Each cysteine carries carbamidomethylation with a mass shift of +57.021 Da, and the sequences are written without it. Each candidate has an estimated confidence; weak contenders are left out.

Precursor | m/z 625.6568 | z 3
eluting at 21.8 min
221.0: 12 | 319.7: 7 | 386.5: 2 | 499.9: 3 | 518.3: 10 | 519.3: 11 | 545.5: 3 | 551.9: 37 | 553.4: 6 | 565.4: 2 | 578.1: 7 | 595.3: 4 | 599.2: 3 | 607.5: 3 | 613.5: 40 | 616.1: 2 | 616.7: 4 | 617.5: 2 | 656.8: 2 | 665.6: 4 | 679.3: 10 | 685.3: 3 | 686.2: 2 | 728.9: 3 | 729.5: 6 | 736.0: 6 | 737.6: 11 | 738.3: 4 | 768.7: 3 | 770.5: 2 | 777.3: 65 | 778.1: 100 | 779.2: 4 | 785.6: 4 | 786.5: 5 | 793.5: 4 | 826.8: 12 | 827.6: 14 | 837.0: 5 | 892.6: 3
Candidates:
1. DSTTIVEGAGEKAAIEQR | high
Modifications: none; Elemental formula: C77H131N23O31; Monoisotopic mass: 1873.9381 Da; Precursor mass error: +5.6 ppm; Matched intensity: 9%; Cleavages seen: 5 of 17; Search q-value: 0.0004; Source protein: Chaperonin GroEL (groEL, A0A2T5I8C0); Residues: 326-343; Taxon: Trichococcus patagoniensis; Measured neutral mass: 1873.949 Da
Annotation:
m/z 518.3: b5+
m/z 545.5: y4+
m/z 679.3: y13++
m/z 736.0: y14++
m/z 786.5: y15++
m/z 837.0: y16++

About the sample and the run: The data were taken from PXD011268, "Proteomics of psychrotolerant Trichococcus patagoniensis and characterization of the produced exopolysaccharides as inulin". The specimen is from Trichococcus patagoniensis. enzyme=trypsin. Run on LTQ Orbitrap, fragmented with CID. MS2 resolution: low (0.5 m/z tolerance).